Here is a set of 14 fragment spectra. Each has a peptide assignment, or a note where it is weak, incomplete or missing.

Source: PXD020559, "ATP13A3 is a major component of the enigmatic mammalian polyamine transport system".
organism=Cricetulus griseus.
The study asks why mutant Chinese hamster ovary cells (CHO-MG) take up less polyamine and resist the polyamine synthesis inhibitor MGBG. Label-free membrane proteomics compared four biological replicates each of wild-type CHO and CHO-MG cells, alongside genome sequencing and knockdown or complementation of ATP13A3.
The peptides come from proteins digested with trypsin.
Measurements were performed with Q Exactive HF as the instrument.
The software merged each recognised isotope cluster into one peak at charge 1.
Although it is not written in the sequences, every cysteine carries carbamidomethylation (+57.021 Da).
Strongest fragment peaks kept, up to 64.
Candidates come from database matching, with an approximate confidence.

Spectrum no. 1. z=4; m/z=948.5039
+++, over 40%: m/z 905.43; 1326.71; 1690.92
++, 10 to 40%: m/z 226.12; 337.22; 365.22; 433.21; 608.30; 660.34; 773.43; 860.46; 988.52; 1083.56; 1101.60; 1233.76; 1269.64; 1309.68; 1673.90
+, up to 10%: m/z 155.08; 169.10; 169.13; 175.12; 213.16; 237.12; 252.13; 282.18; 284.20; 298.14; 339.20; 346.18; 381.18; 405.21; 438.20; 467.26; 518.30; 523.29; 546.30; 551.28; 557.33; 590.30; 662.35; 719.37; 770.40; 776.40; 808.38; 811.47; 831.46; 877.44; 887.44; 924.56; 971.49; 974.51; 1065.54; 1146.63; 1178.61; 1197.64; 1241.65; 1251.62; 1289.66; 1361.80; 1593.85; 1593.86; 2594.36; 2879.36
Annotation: 175.12 y1, 346.18 y3, 433.21 y4, 546.30 y5, 660.34 y6, 773.43 y7, 860.46 y8, 988.52 y9, 1101.60 y10, 1326.71 y12, 1593.86 y15, 1690.92 y16, 213.16 b2, 770.40 b8, 1083.56 b11, 971.49 y9-NH3, 1309.68 y12-NH3, 1673.90 y16-NH3, 1289.66 y26-NH3++, 1065.54 b11-H2O, 155.08 internal PG, 169.10 internal PA, 226.12 internal PQ, 252.13 internal PPG, 282.18 internal ALP, 298.14 internal PAE, 339.20 internal LPQ, 365.22 internal LPPG, 381.18 internal PPGE, 438.20 internal PPGEG, 467.26 internal PQLQ, 551.28 internal PPGEGL
Best match: VLDLSGNALEALPPGEGLGPAEPPGLPQLQSLNLSGNR
Confidence in the match: probable
Competing matches: none found
Molecular formula: C166H272N46O55
Bond coverage: 15 of 37
Order not fixed by the main ion series: V1-L2, D3-A8, L9-A11, L12-E22, P24-L26, P27-Q28, G36-N37

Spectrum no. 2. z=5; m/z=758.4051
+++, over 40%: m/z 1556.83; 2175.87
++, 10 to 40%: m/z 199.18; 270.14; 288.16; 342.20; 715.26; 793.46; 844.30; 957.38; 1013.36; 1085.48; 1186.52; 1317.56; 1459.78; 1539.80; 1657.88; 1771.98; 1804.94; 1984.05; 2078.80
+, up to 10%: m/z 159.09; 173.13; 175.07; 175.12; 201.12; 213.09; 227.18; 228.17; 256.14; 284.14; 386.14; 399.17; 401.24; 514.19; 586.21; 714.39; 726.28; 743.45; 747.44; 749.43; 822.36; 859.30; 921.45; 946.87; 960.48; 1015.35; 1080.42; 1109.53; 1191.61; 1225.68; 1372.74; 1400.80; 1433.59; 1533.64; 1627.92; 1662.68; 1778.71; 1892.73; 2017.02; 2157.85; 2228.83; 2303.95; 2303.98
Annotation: 175.12 y1, 714.39 y6, 1225.68 y11, 1372.74 y12, 1459.78 y13, 1556.83 y14, 1657.88 y15, 1804.94 y16, 960.48 y17++, 2017.02 y18, 793.46 b7, 1400.80 b13, 1627.92 b15, 1771.98 b17, 1984.05 b19, 1539.80 y14-NH3
Best match: TPLRPLDPSRLPGINSGPDFTPSFANLGRPTLNNR
Confidence in the match: probable
Competing matches: none found
Molecular formula: C167H267N51O50
Bond coverage: 13 of 34
Order not fixed by the main ion series: T1-D7, P8-G13, I14-N15, S16-G17, A25-R29, P30-N34

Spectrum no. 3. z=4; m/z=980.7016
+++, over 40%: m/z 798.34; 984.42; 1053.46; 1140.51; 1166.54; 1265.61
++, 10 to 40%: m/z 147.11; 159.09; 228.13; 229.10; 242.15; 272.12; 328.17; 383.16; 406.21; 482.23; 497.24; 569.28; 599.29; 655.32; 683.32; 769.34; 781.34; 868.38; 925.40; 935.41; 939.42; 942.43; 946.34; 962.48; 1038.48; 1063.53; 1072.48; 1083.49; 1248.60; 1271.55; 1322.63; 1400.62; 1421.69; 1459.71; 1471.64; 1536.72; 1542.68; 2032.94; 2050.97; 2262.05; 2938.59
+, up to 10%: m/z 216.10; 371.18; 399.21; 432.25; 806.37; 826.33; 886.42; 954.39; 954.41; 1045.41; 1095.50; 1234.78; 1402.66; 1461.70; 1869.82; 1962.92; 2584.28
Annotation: 147.11 y1, 406.21 y3, 569.28 y4, 683.32 y5, 798.34 y6, 984.42 y7, 1083.49 y8, 1140.51 y9, 1271.55 y10, 1471.64 y12, 1542.68 y13, 1869.82 y16, 935.41 y16++, 228.13 b2, 781.34 b7, 868.38 b8, 925.40 b9, 1053.46 b10, 1166.54 b11, 1265.61 b12, 1322.63 b13, 1421.69 b14, 1536.72 b15, 2050.97 b20, 2032.94 b20-H2O, 2262.05 b22-NH3, 1459.71 b29-H2O++, 216.10 internal NT, 229.10 internal PM, 242.15 internal QL, 272.12 internal GVD, 328.17 internal PMV, 399.21 internal PMVA, 599.29 internal PMVAAE, 159.09 imm. W
Best match: VQAEHSESGQLVGVDLNTGEPMVAAEMGVWDNYCVK
Confidence in the match: secure
Competing matches: none found
Molecular formula: C167H259N45O58S3
Bond coverage: 22 of 35
Protein match: T-complex protein 1 subunit zeta (Cct6a, G3I2M1)
Order not fixed by the main ion series: V1-Q2, A3-E7, L16-E20, P21-V23, A25-E26, C34-V35

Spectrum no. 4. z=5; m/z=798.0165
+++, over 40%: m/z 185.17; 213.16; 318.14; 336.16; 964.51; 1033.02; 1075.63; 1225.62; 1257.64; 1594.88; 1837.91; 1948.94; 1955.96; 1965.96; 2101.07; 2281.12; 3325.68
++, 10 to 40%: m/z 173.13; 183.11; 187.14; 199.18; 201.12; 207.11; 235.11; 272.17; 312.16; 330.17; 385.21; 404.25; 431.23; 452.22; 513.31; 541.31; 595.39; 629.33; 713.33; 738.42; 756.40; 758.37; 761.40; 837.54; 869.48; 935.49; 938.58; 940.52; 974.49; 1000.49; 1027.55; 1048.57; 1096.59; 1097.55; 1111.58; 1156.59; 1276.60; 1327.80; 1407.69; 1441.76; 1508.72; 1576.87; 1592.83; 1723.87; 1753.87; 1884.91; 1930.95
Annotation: 404.25 y4, 541.31 y5, 756.40 y7, 869.48 y8, 940.52 y9, 1027.55 y10, 1156.59 y11, 1257.64 y12, 629.33 y12++, 1441.76 y14, 2101.07 y21, 3325.68 y32, 213.16 b2, 185.17 a2, 318.14 internal SFT-H2O, 336.16 internal SFT, 385.21 internal PSLS, 513.31 internal PSLSK, 713.33 internal PSVYHE
Best match: VLSFTIPSLSKPSVYHEPSSIGSMALTESALSQHGLSK
Confidence in the match: probable
Competing matches: none found
Molecular formula: C177H285N45O57S
Bond coverage: 12 of 37
Protein match: Hyccin PI4KA lipid kinase complex subunit 1 (Hycc1, A0A8C2M6P7)
Order not fixed by the main ion series: V1-L2, S3-I6, P7-E17, P18-M24, A25-L26, S32-Q33, G35-K38

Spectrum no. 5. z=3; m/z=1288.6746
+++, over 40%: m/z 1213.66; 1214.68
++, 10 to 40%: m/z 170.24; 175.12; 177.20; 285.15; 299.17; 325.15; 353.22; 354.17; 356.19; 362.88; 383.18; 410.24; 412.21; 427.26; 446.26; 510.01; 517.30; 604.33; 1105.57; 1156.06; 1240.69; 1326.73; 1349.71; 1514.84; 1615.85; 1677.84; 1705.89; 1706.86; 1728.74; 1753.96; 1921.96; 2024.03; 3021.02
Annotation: 446.26 y4, 517.30 y5, 604.33 y6, 1514.84 y15, 299.17 b3, 356.19 b4, 285.15 internal QGV
Best match: GLQGVGPGCTDETLLSAIASALHTSTLPITGQLSAAVEK
Confidence in the match: uncertain
Competing matches: none found

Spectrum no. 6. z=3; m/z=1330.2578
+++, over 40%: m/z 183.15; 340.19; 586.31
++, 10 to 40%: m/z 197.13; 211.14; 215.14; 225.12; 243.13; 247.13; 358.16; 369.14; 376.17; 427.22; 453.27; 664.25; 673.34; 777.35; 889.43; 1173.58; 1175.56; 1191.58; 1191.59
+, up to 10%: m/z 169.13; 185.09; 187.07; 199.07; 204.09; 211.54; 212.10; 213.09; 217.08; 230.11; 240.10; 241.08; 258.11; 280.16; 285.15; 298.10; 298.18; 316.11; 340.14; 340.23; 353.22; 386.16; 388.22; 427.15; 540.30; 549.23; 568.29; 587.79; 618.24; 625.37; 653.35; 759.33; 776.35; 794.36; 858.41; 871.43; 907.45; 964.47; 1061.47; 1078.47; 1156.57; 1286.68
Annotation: 247.13 y2, 376.17 y3, 586.31 y5, 673.34 y6, 230.11 b2, 794.36 b8, 907.45 b9, 964.47 b10, 1191.59 b12, 358.16 y3-H2O, 568.29 y5-H2O, 212.10 b2-H2O, 213.09 b2-NH3, 386.16 b4-H2O, 549.23 b5-H2O, 664.25 b7-NH3, 776.35 b8-H2O, 777.35 b8-NH3, 889.43 b9-H2O, 1173.58 b12-H2O, 183.15 internal PI-CO, 185.09 internal SP, 187.07 internal EG, 199.07 internal SE-H2O, 211.14 internal PI, 215.14 internal IE-CO, 217.08 internal SE, 225.12 internal IE-H2O, 240.10 internal EQ-H2O, 243.13 internal IE, 258.11 internal EQ, 280.16 internal SPI-H2O, 285.15 internal LGN, 298.10 internal EEG-H2O, 298.18 internal SPI, 316.11 internal EEG, 340.19 internal PIE, 427.22 internal SPIE, 453.27 internal PIEL
Best match: QTSSYGGLLGNLLSSLMGSSEQEEGEESQDDSSPIELD
Confidence in the match: uncertain
Competing matches: none found

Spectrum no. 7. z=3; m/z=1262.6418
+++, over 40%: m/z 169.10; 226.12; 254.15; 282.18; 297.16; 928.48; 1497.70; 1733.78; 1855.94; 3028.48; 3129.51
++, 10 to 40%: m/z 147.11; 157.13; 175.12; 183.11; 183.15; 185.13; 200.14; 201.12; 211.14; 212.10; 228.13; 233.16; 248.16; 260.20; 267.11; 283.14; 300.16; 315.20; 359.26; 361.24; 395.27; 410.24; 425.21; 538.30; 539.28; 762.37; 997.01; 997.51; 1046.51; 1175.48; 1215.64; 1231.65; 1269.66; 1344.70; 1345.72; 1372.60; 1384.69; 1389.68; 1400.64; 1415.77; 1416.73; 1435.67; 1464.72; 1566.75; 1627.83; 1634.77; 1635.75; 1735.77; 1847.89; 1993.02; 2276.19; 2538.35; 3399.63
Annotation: -
Best match: not identified

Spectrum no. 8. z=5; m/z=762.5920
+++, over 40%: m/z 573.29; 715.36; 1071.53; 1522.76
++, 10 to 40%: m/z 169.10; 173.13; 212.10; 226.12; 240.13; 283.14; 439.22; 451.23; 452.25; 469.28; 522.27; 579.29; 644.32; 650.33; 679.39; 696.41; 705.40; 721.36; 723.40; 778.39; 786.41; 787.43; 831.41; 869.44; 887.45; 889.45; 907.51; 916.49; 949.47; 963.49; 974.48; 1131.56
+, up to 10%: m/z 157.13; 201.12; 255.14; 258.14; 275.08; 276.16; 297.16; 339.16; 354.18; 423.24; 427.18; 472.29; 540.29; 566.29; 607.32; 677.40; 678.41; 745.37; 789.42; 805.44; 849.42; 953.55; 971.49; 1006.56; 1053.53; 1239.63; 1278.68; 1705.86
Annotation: -
Best match: no reliable match

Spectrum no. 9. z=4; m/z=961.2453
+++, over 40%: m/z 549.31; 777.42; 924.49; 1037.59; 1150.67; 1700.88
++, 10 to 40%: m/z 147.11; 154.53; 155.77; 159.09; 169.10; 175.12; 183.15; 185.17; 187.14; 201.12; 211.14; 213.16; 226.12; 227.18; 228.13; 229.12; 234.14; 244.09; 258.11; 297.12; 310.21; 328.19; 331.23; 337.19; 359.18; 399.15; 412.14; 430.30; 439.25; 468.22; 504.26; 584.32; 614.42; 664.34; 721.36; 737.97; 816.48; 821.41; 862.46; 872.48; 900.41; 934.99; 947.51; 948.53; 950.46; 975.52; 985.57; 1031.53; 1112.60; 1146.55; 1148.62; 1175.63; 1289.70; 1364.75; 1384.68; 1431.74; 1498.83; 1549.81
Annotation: -
Best match: no confident match

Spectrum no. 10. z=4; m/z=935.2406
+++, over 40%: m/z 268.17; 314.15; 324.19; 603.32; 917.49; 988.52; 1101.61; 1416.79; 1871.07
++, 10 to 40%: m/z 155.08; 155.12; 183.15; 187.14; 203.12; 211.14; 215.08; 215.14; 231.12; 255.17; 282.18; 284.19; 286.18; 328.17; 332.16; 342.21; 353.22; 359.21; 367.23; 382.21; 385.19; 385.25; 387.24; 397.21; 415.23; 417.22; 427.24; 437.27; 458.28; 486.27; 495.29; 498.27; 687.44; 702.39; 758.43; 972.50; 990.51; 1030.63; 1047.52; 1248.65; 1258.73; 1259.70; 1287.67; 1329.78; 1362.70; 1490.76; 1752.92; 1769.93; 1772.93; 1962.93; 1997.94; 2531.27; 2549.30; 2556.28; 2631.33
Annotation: -
Best match: unknown

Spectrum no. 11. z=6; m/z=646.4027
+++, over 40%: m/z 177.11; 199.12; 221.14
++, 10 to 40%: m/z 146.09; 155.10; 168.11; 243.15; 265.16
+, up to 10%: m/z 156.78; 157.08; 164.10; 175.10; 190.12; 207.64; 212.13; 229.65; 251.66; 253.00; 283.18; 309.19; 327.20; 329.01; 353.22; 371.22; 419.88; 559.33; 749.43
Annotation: -
Best match: no reliable match

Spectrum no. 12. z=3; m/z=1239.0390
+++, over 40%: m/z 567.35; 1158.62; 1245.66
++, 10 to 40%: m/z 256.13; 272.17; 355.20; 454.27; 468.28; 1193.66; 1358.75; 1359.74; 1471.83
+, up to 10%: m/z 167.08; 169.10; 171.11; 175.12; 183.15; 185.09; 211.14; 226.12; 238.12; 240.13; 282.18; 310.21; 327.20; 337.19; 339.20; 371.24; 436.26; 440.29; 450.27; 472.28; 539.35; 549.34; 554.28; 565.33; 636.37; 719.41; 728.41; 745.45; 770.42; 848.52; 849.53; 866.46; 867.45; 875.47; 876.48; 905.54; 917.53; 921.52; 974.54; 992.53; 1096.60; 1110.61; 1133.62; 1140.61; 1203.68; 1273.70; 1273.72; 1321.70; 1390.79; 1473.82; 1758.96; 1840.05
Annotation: 175.12 y1, 272.17 y2, 371.24 y3, 472.28 y4, 728.41 y6, 875.47 y7, 974.54 y8, 1158.62 y10, 1245.66 y11, 1358.75 y12, 1471.83 y13, 1758.96 y16, 310.21 b3, 468.28 b5, 567.35 b6, 848.52 b9, 905.54 b10, 1140.61 y10-H2O, 1193.66 y23-H2O++, 450.27 b5-H2O, 549.34 b6-H2O, 1840.05 b20-H2O, 440.29 a5, 539.35 a6, 167.08 internal PS-H2O, 171.11 internal AV, 183.15 internal LP-CO, 185.09 internal PS, 211.14 internal LP, 226.12 internal AGP, 238.12 internal PSA-H2O, 256.13 internal PSA, 282.18 internal PIA, 339.20 internal PIAG, 355.20 internal PSAV, 436.26 internal PIAGP, 565.33 internal PSAVPI
Best match: VLPSAVPIAGPPLVTATTTAVSSILLSPSVFQQTVPR
Confidence in the match: probable
Competing matches: none found
Molecular formula: C170H284N42O50
Bond coverage: 17 of 36
Order not fixed by the main ion series: V1-P3, S4-A5, P7-A9, P11-V21, S22-I24, P28-S29

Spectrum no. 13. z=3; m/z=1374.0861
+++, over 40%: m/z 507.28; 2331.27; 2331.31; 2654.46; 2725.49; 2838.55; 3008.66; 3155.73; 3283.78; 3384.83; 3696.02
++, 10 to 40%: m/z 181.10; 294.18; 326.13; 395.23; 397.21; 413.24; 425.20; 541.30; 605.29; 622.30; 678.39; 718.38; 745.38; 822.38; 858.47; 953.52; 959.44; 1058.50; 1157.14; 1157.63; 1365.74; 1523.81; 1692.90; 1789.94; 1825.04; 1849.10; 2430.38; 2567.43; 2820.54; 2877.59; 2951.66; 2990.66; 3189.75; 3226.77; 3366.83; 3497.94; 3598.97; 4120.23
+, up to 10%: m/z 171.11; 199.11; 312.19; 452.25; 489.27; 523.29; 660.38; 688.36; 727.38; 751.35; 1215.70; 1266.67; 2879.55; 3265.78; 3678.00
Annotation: 507.28 y5, 622.30 y6, 751.35 y7, 822.38 y8, 959.44 y9, 1058.50 y10, 1523.81 y15, 2331.31 y22, 2430.38 y23, 1215.70 y23++, 2567.43 y24, 2654.46 y25, 2725.49 y26, 2838.55 y27, 2951.66 y28, 3008.66 y29, 3155.73 y30, 3226.77 y31, 3283.78 y32, 3384.83 y33, 1692.90 y33++, 3497.94 y34, 3598.97 y35, 3696.02 y36, 326.13 b3, 425.20 b4, 1789.94 b18, 489.27 y5-H2O, 1157.14 y22-H2O++, 1157.63 y22-NH3++, 2820.54 y27-H2O, 2990.66 y29-H2O, 3265.78 y32-H2O, 3366.83 y33-H2O, 3678.00 y36-H2O, 605.29 b6-H2O, 718.38 b7-H2O, 397.21 a4, 4120.23 prec, 171.11 internal GI, 181.10 internal PT-H2O, 199.11 internal PT, 294.18 internal PTL-H2O, 312.19 internal PTL, 413.24 internal PTLT, 541.30 internal PTLTGA
Best match: (-17.03)-QVDVPTLTGAFGILASHVPTLQVLRPGLVVVHAEDGTTTK
Confidence in the match: secure
Competing matches: none found
Molecular formula: C186H303N49O56
Bond coverage: 23 of 39
Order not fixed by the main ion series: Q1-D3, P19-R25, P26-V30, G36-K40

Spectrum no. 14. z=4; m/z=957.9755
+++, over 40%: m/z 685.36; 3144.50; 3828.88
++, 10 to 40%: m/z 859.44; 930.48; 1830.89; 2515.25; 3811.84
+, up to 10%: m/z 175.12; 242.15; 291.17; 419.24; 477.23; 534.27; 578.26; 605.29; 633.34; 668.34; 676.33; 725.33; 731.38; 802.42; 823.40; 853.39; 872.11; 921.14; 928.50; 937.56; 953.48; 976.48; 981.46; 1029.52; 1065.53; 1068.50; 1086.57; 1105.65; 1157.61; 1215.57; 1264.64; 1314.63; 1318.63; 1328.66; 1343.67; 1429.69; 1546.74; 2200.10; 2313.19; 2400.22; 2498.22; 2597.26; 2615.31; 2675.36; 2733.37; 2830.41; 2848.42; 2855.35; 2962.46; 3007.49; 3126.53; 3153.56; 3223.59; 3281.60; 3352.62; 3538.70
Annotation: 291.17 y3, 477.23 y5, 605.29 y7, 676.33 y8, 823.40 y9, 981.46 y11, 1068.50 y12, 1215.57 y13, 1314.63 y14, 3144.50 y33, 685.36 b6, 928.50 b8, 2200.10 b22, 2313.19 b23, 2400.22 b24, 2515.25 b25, 872.11 b26+++, 921.14 b27+++, 2848.42 b28, 3153.56 b31, 3281.60 b33, 3352.62 b34, 3538.70 b36, 3126.53 y33-H2O, 668.34 b6-NH3, 2498.22 b25-NH3, 2830.41 b28-H2O, 953.48 prec-H2O++++, 3828.88 prec
Best match: RNVLSDSRPASSSRPGASTATTISDVFSGTFAGAGESGK
Confidence in the match: probable
Competing matches: none found
Molecular formula: C159H258N50O60
Bond coverage: 15 of 38
Protein match: Coronin (Coro1b, G3I3Z5)
Order not fixed by the main ion series: R1-D6, S7-R8, P9-T22, G29-T30, G35-E36, S37-K39